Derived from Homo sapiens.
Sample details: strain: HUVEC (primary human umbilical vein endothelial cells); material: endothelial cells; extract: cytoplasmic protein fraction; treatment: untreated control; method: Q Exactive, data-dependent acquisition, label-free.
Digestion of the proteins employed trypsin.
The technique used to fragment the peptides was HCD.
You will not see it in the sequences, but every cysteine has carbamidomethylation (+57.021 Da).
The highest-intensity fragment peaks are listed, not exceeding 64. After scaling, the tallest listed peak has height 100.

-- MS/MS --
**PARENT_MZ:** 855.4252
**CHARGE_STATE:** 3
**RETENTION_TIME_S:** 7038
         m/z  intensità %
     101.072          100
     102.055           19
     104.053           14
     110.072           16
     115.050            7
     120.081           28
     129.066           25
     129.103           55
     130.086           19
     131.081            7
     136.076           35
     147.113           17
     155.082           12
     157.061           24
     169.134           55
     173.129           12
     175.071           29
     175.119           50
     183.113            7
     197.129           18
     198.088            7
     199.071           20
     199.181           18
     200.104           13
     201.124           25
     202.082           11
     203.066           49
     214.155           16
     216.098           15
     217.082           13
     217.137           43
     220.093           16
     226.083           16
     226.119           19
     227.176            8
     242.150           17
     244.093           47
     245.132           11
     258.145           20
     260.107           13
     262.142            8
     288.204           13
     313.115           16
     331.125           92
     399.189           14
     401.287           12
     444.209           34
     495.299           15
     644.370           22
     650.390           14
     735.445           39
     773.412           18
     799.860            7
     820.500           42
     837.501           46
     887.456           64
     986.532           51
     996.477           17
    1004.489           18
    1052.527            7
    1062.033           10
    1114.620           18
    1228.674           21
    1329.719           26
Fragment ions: 175.119 y1 +R | 288.204 y2 +L | 401.287 y3 +L | 644.370 y5 +NE | 773.412 y6 +E | 887.456 y7 +N | 986.532 y8 +V | 1114.620 y9 +K | 1228.674 y10 +N | 1329.719 y11 +T | 1004.489 y17(2+) | 203.066 b2 +SD | 331.125 b3 +Q | 444.209 b4 +L | 1052.527 y18-NH3(2+) | 313.115 b3-H2O | 175.071 a2 | 101.072 immonium Q | 102.055 immonium E | 120.081 immonium F
Interpretation: SDQLLSSNENFTNKVNENELLR (near certain)
Theoretical neutral mass: 2563.2514 Da; Precursor mass error: +0.9 ppm; Explained intensity: 44%; Bond coverage: 14 of 21; From protein: Thyroid receptor-interacting protein 11 (TRIP11, Q15643); Residues: 1420-1441; Stretches of unproven order: S1-D2, S6-F11, N18-E19